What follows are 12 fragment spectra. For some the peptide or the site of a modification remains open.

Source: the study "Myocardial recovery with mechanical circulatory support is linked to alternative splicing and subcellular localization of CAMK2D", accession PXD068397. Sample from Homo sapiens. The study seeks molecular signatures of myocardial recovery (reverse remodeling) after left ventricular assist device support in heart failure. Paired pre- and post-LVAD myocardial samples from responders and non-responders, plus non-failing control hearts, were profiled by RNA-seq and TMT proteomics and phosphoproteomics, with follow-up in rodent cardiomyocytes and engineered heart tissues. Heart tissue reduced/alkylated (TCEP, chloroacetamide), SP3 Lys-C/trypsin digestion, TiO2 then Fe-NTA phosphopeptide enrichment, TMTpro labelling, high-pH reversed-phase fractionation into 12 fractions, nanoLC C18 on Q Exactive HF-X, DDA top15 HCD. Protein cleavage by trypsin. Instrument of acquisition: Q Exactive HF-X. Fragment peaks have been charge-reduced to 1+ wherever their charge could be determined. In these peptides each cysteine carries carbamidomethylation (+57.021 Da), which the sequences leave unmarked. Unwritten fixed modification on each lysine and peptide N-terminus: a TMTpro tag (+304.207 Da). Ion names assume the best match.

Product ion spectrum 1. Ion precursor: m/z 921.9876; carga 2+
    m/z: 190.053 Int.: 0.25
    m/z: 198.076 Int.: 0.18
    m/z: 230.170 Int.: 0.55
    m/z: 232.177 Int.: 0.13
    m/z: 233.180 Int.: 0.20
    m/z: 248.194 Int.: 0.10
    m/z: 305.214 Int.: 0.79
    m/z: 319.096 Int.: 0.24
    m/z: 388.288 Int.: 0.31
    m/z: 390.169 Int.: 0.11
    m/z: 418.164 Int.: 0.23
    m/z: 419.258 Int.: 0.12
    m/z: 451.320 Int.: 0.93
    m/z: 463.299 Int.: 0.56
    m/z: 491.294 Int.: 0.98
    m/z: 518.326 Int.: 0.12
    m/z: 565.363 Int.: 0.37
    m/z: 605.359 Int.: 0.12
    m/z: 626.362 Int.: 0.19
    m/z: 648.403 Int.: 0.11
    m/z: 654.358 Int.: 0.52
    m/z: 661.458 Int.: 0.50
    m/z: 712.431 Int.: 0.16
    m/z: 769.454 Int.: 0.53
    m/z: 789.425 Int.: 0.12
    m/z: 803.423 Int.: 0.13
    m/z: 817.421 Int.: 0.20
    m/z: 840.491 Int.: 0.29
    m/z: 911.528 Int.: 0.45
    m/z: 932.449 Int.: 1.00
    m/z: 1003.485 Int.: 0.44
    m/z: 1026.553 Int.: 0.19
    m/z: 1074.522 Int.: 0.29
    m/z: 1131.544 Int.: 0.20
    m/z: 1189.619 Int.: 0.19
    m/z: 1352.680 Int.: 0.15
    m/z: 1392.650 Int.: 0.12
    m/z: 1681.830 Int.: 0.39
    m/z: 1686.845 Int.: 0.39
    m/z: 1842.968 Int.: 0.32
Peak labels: none
Best match: unidentified
Observed mass: 1841.961 Da

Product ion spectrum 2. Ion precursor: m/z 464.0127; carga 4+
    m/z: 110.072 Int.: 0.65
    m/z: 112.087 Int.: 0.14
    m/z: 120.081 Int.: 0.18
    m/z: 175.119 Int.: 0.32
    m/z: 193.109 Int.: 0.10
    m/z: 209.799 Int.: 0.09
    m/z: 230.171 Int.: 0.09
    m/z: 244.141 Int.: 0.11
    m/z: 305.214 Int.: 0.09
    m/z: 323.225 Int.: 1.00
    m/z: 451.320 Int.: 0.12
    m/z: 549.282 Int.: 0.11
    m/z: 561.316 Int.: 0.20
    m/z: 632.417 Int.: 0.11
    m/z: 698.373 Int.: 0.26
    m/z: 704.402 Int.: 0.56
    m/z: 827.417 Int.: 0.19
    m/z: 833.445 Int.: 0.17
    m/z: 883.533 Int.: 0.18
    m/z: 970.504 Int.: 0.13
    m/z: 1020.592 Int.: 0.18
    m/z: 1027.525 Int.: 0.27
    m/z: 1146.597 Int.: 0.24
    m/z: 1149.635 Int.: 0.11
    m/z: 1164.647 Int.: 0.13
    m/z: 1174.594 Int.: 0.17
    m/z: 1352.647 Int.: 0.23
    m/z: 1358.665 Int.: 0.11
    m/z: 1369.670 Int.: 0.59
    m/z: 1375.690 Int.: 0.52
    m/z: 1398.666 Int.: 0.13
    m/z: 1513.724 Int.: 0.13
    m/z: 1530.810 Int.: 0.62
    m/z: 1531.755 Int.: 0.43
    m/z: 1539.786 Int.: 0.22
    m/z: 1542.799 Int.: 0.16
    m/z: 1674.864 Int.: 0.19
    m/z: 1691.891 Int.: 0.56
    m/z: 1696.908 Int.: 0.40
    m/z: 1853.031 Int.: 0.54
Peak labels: none
Best match: none found
Observed mass: 1852.022 Da

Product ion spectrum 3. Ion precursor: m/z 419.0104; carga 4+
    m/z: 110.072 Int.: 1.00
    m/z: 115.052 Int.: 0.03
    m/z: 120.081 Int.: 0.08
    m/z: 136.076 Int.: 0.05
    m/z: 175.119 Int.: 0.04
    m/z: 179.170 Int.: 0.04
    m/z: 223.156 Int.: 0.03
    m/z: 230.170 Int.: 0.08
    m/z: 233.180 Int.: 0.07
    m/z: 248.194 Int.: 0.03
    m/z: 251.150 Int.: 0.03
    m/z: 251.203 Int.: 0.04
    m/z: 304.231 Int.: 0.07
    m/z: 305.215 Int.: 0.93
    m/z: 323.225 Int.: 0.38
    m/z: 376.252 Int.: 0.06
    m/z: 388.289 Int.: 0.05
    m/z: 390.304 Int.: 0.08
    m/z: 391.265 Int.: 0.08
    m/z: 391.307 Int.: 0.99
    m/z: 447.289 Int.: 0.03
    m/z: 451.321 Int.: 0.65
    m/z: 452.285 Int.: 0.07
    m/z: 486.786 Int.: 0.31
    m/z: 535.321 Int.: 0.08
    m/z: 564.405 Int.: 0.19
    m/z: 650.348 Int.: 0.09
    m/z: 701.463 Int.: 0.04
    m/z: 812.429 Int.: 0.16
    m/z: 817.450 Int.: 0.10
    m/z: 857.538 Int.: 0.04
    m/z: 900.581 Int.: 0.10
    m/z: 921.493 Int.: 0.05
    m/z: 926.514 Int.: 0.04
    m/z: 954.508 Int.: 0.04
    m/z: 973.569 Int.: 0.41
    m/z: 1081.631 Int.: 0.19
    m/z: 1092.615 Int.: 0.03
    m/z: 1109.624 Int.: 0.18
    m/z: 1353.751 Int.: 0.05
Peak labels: none
Best match: unidentified
Observed mass: 1672.012 Da

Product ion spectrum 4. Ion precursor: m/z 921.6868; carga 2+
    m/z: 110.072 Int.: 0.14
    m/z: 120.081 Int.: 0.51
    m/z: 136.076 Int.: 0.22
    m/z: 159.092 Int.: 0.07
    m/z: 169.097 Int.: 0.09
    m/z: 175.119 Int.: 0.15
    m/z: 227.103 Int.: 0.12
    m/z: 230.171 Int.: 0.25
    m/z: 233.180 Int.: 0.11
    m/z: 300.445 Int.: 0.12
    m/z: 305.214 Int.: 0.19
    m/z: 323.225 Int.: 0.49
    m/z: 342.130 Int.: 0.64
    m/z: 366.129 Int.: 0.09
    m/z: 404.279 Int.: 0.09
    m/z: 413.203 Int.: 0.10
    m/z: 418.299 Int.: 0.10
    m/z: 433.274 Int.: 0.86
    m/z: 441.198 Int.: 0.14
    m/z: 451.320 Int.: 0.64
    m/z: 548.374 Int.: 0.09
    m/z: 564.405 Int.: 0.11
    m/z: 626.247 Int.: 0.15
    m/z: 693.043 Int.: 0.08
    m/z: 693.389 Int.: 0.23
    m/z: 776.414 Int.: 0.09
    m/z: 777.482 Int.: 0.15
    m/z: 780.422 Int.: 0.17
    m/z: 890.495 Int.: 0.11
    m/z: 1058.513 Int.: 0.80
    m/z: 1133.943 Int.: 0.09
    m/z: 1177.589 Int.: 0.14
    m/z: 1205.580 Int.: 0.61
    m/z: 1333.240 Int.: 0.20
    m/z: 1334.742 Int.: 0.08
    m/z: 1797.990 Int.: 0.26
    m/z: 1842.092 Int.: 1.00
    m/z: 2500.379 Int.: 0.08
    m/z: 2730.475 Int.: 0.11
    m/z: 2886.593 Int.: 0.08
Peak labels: none
Best match: no reliable match
Observed mass: 1841.359 Da

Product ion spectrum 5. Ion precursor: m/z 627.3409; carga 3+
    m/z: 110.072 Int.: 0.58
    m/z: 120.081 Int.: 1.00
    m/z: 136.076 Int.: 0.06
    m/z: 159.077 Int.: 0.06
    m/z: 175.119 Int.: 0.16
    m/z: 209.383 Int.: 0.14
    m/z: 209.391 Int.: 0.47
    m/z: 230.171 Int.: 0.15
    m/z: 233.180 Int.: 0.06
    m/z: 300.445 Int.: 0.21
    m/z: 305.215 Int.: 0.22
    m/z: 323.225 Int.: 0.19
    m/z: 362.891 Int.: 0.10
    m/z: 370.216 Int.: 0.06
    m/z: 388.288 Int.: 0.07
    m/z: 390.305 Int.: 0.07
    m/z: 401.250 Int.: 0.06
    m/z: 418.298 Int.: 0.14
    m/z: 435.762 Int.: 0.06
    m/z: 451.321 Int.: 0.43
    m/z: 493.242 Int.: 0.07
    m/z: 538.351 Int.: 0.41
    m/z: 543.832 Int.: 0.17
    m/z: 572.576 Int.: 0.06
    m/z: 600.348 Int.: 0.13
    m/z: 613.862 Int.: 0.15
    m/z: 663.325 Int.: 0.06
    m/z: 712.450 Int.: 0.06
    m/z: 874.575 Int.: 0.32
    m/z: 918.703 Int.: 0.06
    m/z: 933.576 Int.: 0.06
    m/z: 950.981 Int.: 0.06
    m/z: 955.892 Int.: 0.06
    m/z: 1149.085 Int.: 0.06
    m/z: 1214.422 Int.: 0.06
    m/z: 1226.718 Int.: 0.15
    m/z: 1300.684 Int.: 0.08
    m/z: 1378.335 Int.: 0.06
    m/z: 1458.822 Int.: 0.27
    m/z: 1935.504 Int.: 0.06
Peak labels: none
Best match: unassigned
Observed mass: 1879.001 Da

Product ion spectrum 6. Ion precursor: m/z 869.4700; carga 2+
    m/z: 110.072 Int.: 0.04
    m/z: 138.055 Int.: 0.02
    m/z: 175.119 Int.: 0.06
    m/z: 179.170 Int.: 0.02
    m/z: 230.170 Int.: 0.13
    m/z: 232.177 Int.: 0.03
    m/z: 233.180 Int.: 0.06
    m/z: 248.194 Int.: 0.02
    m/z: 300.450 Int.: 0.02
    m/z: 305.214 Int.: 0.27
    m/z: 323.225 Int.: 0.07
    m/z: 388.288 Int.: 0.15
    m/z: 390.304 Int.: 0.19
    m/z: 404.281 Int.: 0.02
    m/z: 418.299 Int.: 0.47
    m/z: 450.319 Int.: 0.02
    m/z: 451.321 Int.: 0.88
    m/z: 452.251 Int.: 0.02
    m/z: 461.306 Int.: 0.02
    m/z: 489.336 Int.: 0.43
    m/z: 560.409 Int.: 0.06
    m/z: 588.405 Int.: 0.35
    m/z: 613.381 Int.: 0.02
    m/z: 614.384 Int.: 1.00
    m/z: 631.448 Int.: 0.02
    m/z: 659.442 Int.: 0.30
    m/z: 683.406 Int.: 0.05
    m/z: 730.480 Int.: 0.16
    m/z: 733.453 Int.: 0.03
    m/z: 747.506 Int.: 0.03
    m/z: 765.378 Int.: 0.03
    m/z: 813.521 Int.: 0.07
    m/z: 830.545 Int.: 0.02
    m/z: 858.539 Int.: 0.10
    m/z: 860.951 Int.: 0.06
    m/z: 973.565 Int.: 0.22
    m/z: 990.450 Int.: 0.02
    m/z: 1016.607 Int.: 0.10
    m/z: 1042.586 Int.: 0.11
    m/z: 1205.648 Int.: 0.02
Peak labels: none
Best match: unassigned
Observed mass: 1736.925 Da

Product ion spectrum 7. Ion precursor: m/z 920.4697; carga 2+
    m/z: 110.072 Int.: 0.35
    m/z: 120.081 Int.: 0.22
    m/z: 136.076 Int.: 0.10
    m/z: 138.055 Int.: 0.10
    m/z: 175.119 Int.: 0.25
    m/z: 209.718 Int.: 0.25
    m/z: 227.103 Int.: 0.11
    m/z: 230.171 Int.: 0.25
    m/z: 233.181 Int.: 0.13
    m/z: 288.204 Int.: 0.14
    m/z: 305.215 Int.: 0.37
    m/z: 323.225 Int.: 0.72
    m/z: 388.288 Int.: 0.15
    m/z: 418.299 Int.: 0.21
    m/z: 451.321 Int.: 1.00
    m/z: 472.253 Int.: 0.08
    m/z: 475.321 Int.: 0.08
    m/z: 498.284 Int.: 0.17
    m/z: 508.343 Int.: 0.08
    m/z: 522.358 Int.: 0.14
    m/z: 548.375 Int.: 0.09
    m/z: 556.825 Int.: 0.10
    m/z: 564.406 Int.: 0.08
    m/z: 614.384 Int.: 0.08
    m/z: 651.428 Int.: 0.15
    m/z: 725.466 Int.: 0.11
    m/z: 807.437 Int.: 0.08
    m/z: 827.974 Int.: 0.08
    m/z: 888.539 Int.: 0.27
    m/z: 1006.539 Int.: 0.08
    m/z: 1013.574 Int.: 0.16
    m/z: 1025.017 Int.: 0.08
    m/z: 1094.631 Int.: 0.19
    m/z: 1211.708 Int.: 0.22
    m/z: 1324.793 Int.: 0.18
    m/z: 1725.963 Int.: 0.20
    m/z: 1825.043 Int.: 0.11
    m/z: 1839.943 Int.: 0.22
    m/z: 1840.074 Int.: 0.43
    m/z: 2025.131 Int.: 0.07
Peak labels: none
Best match: no confident match
Observed mass: 1838.925 Da

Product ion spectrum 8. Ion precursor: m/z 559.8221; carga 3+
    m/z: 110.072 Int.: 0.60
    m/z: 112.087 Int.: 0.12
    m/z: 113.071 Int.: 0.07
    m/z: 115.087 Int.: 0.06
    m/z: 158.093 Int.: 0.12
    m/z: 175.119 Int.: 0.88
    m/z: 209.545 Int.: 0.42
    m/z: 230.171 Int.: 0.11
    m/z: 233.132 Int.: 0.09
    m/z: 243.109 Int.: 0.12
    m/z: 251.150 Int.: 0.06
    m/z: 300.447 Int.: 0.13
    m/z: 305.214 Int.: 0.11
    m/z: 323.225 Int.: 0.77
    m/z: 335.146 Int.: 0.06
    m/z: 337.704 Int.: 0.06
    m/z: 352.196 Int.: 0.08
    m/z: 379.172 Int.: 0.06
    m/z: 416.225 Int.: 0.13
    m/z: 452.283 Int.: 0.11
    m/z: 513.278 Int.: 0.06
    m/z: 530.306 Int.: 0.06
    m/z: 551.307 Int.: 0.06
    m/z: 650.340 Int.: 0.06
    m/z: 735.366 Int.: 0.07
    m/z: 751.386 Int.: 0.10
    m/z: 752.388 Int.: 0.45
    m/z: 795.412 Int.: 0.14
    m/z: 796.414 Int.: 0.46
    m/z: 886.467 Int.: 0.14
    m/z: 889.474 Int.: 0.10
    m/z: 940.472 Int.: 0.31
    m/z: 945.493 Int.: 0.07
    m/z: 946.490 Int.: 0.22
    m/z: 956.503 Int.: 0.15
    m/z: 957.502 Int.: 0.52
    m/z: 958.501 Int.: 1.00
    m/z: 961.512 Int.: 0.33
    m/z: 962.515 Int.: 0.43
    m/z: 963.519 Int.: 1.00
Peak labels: none
Best match: none found
Observed mass: 1676.444 Da

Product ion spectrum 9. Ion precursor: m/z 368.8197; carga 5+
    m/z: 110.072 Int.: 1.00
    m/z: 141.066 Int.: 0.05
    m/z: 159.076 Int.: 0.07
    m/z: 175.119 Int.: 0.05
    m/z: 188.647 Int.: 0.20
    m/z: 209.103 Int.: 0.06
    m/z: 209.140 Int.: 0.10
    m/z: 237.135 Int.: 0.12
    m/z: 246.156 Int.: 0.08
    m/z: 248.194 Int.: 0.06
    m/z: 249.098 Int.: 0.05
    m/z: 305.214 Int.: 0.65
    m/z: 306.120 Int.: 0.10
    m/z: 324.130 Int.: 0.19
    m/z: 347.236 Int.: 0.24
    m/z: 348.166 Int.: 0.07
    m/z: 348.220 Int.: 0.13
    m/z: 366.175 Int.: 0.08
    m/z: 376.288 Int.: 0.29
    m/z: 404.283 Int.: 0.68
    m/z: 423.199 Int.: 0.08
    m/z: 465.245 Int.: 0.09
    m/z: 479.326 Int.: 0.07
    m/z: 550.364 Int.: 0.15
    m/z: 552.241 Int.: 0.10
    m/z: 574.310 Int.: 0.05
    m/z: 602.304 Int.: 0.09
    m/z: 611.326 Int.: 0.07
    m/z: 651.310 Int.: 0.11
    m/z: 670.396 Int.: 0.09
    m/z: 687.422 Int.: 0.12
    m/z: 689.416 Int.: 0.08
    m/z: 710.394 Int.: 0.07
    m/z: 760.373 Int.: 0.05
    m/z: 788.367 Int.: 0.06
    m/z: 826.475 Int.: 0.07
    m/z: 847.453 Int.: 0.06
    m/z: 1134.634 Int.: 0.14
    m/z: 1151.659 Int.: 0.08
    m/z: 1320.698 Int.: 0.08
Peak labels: none
Best match: no peptide assigned
Observed mass: 1839.062 Da

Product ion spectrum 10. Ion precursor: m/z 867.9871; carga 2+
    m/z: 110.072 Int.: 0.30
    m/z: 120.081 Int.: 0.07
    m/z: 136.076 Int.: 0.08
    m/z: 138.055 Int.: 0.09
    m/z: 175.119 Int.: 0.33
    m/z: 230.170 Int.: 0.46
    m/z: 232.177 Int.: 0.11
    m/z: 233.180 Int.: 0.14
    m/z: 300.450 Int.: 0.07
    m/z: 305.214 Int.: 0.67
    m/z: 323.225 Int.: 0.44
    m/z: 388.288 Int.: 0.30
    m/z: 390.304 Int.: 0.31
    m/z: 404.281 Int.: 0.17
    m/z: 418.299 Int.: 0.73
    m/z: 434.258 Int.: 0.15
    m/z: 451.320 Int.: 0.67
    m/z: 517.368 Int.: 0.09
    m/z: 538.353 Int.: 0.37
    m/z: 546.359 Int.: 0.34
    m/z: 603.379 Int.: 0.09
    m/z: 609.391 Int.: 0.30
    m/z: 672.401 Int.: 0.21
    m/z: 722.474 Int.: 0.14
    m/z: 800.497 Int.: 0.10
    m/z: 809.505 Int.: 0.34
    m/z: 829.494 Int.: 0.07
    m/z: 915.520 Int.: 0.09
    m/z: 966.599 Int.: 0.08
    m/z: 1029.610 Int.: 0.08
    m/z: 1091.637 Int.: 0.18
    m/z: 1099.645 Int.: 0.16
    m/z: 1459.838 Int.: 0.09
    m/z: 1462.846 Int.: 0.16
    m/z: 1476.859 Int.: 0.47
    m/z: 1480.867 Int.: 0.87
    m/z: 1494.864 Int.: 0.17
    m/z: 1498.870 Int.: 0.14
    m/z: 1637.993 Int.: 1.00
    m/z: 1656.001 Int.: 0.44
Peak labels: none
Best match: none found
Observed mass: 1733.960 Da

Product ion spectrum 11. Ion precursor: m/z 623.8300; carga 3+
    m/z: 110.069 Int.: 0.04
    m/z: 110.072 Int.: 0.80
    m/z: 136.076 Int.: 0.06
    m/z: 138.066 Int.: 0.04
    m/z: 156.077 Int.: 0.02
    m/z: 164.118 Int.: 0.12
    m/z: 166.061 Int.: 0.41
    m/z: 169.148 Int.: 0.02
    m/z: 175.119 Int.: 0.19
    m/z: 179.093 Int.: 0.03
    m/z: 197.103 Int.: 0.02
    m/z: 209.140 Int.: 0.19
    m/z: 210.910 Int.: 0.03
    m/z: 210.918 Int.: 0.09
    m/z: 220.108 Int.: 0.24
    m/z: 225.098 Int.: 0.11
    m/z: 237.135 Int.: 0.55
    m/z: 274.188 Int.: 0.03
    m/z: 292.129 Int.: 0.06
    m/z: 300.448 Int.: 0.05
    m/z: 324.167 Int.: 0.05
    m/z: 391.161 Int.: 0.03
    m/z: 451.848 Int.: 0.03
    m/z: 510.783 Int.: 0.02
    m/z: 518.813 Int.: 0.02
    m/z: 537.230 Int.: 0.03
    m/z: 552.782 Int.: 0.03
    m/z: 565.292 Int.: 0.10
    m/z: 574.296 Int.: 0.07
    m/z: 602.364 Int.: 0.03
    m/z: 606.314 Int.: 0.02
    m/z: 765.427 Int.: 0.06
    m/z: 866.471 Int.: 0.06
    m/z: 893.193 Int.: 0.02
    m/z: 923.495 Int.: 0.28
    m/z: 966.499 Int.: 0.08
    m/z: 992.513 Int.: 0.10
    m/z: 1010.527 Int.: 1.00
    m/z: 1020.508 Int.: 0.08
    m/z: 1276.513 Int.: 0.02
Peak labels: none
Best match: no peptide assigned
Observed mass: 1868.468 Da

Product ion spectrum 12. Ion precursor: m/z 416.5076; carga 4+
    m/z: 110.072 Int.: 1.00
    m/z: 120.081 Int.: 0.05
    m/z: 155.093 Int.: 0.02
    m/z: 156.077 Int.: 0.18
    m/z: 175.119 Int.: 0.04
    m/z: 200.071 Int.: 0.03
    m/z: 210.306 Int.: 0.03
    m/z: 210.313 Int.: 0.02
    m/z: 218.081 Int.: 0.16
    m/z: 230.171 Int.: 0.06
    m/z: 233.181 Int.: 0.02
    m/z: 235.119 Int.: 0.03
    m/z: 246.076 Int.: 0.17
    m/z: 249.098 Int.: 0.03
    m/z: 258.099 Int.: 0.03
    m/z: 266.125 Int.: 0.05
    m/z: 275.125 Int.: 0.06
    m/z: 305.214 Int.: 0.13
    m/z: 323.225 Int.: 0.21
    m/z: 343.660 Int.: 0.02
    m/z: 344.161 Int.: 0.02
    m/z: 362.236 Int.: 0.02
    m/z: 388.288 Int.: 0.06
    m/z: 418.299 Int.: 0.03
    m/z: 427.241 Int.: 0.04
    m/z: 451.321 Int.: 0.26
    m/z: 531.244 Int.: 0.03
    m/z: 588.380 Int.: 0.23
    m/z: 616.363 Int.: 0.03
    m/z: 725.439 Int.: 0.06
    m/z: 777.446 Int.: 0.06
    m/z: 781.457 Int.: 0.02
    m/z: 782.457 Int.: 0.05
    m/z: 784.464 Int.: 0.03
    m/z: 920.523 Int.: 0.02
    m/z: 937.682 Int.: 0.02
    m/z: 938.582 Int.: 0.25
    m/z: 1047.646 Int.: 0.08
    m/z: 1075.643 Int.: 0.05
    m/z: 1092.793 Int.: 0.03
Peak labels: none
Best match: unidentified
Observed mass: 1662.001 Da